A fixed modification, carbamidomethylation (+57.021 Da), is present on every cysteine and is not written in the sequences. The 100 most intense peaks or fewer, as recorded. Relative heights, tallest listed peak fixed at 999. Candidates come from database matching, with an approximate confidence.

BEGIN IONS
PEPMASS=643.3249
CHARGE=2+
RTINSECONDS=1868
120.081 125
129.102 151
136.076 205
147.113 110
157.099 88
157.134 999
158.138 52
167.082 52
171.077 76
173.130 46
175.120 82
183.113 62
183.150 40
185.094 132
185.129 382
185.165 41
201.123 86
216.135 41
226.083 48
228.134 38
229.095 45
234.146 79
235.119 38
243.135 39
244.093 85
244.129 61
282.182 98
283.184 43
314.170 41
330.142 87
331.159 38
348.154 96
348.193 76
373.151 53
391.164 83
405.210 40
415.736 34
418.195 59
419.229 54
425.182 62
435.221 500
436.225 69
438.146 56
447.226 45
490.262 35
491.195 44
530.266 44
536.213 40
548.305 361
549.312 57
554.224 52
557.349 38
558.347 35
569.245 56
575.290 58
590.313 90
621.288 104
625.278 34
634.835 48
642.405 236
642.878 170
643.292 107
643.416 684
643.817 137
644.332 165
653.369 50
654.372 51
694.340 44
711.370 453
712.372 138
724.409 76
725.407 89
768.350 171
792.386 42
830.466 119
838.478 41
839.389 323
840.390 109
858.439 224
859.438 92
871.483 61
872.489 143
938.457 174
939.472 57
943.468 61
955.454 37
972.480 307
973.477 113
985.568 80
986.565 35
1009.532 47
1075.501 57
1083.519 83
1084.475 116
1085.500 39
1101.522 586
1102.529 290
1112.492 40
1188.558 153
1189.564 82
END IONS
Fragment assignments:
147.113 → y1
234.146 → y2
435.221 → y4
548.305 → y5
711.370 → y6
858.439 → y7
972.480 → y8
1101.522 → y9
185.129 → b2
314.170 → b3
575.290 → b5
938.457 → b8
129.102 → y1-H2O
216.135 → y2-H2O
331.159 → y3-NH3
418.195 → y4-NH3
694.340 → y6-NH3
955.454 → y8-NH3
1083.519 → y9-H2O
157.134 → a2
173.130 → internal IS-CO
183.113 → internal IS-H2O
201.123 → internal IS
226.083 → internal EN-H2O
243.135 → internal IE
244.093 → internal EN
373.151 → internal ENF-H2O
391.164 → internal ENF
425.182 → internal NFY
554.224 → internal ENFY
120.081 → imm(F)
136.076 → imm(Y)
158.138 → a2+i
436.225 → y4+i
549.312 → y5+i
712.372 → y6+i
859.438 → y7+i
973.477 → y8+i
1102.529 → y9+i
Proposed peptide: AIENFYISNSK
Confidence in the match: confident, 99%
Formula: C58H88N14O19
Calculated monoisotopic mass: 1284.6350 Da
Explained intensity: 54%
Bonds covered: 9 of 10
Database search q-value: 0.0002
Stretches of unproven order: A1-I2

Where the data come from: Proteins were digested with trypsin. MS2 spectra: HCD, acquired on LTQ Orbitrap Elite.